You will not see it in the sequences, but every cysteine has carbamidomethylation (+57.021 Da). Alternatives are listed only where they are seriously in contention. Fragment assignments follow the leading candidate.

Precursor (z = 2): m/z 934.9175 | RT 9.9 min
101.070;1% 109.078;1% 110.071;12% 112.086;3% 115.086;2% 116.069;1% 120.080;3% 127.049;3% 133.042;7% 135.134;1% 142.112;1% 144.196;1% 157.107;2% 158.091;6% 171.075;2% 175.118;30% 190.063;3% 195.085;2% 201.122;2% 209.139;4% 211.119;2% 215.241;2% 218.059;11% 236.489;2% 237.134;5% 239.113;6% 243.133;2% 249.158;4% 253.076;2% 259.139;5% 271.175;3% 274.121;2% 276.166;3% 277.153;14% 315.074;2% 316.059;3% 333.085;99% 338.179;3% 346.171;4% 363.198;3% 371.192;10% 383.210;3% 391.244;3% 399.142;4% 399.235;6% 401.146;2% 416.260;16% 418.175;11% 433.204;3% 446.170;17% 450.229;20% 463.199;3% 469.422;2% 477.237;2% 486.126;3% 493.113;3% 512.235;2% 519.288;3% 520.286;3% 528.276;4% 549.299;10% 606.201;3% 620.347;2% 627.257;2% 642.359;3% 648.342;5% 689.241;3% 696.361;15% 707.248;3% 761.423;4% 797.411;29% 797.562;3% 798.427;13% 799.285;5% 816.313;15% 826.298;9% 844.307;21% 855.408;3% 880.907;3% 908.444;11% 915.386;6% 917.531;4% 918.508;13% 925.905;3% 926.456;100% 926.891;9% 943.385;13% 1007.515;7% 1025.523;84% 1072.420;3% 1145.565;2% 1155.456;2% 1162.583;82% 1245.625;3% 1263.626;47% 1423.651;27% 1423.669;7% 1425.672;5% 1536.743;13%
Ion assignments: y(1) +R 175.118, y(2) +T 276.166, y(3) +S 363.198, y(4) +S 450.229, y(5) +V 549.299, y(6) +F 696.361, y(7) +T 797.411, y(8) +E 926.456, y(9) +V 1025.523, y(10) +H 1162.583, y(11) +T 1263.626, y(12) +C 1423.669, y(13) +L 1536.743, b(2) +CG 218.059, b(3) +D 333.085, b(4) +L 446.170, b(5) +C 606.201, b(6) +T 707.248, b(7) +H 844.307, b(9) +VE 1072.420, y(1)-H2O 157.107, y(1)-NH3 158.091, y(2)-NH3 259.139, y(3)-NH3 346.171, y(4)-NH3 433.204, y(8)-H2O 908.444, y(9)-H2O 1007.515, y(10)-NH3 1145.565, y(11)-H2O 1245.625, b(3)-H2O 315.074, b(6)-H2O 689.241, b(7)-H2O 826.298, b(10)-H2O 1155.456, a(1) 133.042, a(2) 190.063, a(4) 418.175, a(7) 816.313, parent-H2O++ 925.905, HV-CO internal 209.139, TH-CO internal 211.119, HV internal 237.134, TH internal 239.113, LC internal 274.121, THV internal 338.179, CTH internal 399.142, VETF internal 477.237, imm. H 110.071, imm. R-NH3 112.086, imm. F 120.080
Candidate sequences:
1. CGDLCTHVETFVSSTR (confidence 99%)
Mods: only the fixed ones; Mass error: +0.6 ppm; Matched intensity: 76%; Bond coverage: 14 of 15; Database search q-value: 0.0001; Neutral mass: 1867.820 Da

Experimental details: Digested with trypsin. What were the spectra measured on? Orbitrap Fusion Lumos.